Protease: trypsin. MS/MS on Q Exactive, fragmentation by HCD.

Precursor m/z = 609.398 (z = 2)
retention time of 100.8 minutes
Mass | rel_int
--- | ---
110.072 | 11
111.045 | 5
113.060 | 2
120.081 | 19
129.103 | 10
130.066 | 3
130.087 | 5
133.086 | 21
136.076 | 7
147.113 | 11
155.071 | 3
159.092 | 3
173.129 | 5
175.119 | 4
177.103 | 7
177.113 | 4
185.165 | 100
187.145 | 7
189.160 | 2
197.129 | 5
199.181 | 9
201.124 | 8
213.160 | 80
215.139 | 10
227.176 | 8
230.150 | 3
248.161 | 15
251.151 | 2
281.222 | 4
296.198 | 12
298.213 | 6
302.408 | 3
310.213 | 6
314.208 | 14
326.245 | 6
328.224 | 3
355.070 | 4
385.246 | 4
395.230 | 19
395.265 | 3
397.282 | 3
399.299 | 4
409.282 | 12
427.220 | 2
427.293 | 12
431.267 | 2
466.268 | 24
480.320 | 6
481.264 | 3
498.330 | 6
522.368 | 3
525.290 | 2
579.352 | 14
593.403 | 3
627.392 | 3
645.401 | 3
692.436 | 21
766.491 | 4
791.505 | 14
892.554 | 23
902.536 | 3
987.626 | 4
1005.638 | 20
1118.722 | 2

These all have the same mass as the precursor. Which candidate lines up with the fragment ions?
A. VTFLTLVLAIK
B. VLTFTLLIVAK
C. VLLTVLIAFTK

C fits best. Per candidate, the matched b and y ions number 3 for A, 5 for B and 13 for C.

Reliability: very strong
Fragment annotation: 147.113 (y1+) | 248.161 (y2+) | 395.230 (y3+) | 466.268 (y4+) | 579.352 (y5+) | 692.436 (y6+) | 791.505 (y7+) | 892.554 (y8+) | 1005.638 (y9+) | 1118.722 (y10+) | 213.160 (b2+) | 326.245 (b3+) | 427.293 (b4+) | 129.103 (y1-H2O+) | 130.087 (y1-NH3+) | 230.150 (y2-H2O+) | 987.626 (y9-H2O+) | 409.282 (b4-H2O+) | 185.165 (a2+) | 399.299 (a4+) | 173.129 (internal-TV-CO) | 187.145 (internal-LT-CO) | 197.129 (internal-LT-H2O) | 199.181 (internal-LL-CO) | 201.124 (internal-TV) | 215.139 (internal-LT) | 227.176 (internal-LL) | 296.198 (internal-LTV-H2O) | 298.213 (internal-LIA) | 310.213 (internal-LLT-H2O) | 314.208 (internal-LTV) | 328.224 (internal-LLT) | 397.282 (internal-VLIA) | 120.081 (imm F)